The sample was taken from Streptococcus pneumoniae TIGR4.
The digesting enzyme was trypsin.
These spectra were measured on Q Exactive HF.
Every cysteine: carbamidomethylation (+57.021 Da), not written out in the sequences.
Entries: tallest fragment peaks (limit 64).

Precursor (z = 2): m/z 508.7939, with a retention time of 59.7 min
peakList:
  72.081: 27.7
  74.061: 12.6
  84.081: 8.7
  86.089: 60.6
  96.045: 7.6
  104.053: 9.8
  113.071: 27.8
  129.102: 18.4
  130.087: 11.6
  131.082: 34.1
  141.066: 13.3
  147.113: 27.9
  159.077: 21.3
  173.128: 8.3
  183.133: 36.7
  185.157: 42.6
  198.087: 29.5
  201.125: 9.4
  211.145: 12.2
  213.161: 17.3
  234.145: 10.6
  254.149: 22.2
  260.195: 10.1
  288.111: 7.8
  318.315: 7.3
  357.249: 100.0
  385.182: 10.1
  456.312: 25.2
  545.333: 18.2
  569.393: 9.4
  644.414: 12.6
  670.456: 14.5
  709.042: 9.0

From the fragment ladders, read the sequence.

Precursor m/z = 508.7939, charge = 2+, neutral mass = 1015.573 Da.

Here is the y series, read from the C-terminus and starting from water plus a proton (19.018):
y1 147.113: +128.095 = K
y2 260.195: +113.082 = L/I
y3 357.249: +97.054 = P
y4 456.312: +99.063 = V
y5 569.393: +113.081 = L/I
y6 670.456: +101.063 = T
Subtract the last y ion from the whole peptide (MH+): 346.12 = a gap consistent with C(+57.02) + W

The steps fix {346.12}TLVPLK, where a mass stands for residues that they leave open. I and L are not distinguished.

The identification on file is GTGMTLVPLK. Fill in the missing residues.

346.12 = GTGM (calculated 346.131)
The whole peptide comes to 1015.574 Da, against 1015.573 measured.

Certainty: confident
Matched peaks:
mz,ion
357.249,y3
131.082,a2
198.087,b3-H2O
147.113,y1
72.081,imm V
456.312,y4
159.077,b2
129.102,y1-H2O
213.161,LV internal
670.456,y6
141.066,b2-H2O
74.061,imm T
211.145,PL internal
130.087,y1-NH3
260.195,y2
104.053,imm M
569.393,y5
84.081,imm K-NH3